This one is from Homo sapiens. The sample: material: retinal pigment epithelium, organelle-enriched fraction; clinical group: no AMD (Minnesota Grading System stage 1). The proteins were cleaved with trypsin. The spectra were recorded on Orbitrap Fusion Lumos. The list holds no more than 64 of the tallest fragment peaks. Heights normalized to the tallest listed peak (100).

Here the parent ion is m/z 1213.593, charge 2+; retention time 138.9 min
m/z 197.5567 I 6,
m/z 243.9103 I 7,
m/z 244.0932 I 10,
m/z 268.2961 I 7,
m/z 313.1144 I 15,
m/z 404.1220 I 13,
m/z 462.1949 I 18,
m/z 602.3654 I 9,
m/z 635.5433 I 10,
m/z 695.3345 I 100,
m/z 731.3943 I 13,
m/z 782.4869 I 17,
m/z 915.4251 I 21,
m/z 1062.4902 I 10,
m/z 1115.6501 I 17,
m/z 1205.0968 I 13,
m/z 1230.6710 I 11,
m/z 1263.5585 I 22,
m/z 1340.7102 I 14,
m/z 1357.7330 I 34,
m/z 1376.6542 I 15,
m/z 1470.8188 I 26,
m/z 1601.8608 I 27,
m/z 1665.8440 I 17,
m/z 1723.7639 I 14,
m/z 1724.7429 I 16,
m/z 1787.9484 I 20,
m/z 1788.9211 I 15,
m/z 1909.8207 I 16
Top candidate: TYC(cam)DVWMIQNGTLIESGIIGR (90%)
Molecular formula: C106H168N28O33S2
Matched intensity: 32%
From protein: ATP-binding cassette sub-family D member 3 (ABCD3, P28288)
Residues: 97-117
Observed mass: 2425.171 Da
Stretches of unproven order: T1-V5, Q9-N10, G11-I14, S16-R21
Assignments:
| m/z | ion |
|---|---|
| 602.3654 | y6 |
| 731.3943 | y7 |
| 1115.6501 | y11 |
| 1205.0968 | precursor-NH3++ |
| 1340.7102 | y13-NH3 |
| 1357.7330 | y13 |
| 1470.8188 | y14 |
| 1601.8608 | y15 |
| 1787.9484 | y16 |